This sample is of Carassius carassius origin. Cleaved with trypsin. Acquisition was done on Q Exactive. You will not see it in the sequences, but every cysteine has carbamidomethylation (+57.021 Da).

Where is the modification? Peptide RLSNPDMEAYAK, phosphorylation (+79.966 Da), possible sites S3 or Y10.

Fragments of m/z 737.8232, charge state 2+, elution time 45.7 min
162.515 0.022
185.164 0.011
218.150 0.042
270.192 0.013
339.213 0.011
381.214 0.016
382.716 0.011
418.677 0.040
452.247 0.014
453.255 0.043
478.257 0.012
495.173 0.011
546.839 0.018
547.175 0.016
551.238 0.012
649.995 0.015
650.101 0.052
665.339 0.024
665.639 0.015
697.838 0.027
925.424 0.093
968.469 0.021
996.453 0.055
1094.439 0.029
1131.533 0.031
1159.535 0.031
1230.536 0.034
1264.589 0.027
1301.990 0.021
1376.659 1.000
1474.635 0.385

The site is S3, that is, RLS(ph)NPDMEAYAK. Ion evidence (y3 at 381.214, y4 at 452.247 and b9 at 1094.439) fits S3, not Y10.

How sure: almost certain
Assigned peaks: 218.150 y2, 270.192 b2, 339.213 b3-H3PO4, 381.214 y3, 452.247 y4, 453.255 b4-H3PO4, 551.238 b4, 665.339 b6-H3PO4, 925.424 b8-H3PO4, 996.453 b9-H3PO4, 1094.439 b9, 1159.535 b10-H3PO4, 1474.635 p